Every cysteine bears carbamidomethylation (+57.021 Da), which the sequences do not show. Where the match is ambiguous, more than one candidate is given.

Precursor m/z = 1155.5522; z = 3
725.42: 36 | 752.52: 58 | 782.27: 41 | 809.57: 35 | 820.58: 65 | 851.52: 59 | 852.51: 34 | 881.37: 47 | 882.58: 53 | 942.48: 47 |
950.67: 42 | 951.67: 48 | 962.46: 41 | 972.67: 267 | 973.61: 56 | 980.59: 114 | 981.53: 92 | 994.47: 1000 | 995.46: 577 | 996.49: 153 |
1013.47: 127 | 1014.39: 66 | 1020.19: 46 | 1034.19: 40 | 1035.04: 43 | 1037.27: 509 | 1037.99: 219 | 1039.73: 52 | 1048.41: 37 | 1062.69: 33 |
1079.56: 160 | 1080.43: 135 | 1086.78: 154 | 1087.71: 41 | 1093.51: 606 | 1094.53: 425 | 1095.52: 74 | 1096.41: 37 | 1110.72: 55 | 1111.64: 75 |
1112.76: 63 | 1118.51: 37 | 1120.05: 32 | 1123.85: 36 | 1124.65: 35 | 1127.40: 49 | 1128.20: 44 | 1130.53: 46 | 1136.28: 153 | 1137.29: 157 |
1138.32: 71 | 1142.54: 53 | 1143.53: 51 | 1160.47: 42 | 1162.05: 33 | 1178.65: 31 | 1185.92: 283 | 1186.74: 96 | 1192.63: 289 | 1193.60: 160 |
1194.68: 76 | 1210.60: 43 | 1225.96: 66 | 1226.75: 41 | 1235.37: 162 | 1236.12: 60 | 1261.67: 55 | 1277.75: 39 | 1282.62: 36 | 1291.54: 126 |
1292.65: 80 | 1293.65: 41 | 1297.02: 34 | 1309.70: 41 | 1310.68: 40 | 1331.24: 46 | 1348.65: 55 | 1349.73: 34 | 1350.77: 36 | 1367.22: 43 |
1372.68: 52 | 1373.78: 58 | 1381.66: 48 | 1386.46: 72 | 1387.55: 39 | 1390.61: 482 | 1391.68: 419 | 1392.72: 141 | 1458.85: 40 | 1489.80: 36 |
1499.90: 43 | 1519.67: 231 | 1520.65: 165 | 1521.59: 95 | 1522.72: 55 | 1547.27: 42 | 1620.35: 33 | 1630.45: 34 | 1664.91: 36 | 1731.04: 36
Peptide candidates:
1. ELQDPNCAAFM[+15.9949]VEPIQGEAGVVVPQEGYLCK - high
Mods: oxidation on M11
Formula: C150H234N38O50S3
Theoretical neutral mass: 3463.6098 Da
Error: +7.2 ppm
Observed mass: 3463.635 Da
Peak assignments:
y18++: 972.67
y8: 994.47
y8 isotope: 995.46
y19++: 1037.27
y20++: 1086.78
y9: 1093.51
y9 isotope: 1094.53
b21++: 1137.29
y10: 1192.63
y10 isotope: 1193.60
y11: 1291.54
y11 isotope: 1292.65

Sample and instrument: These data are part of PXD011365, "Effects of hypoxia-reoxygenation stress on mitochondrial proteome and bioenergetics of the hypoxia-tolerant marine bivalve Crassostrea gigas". Sample from Magallana gigas. Conditions of this sample: material: gill mitochondria; extract: phosphoprotein-enriched mitochondrial proteins. Protease for the digest: trypsin. Fragment m/z values are accurate only to about 0.5.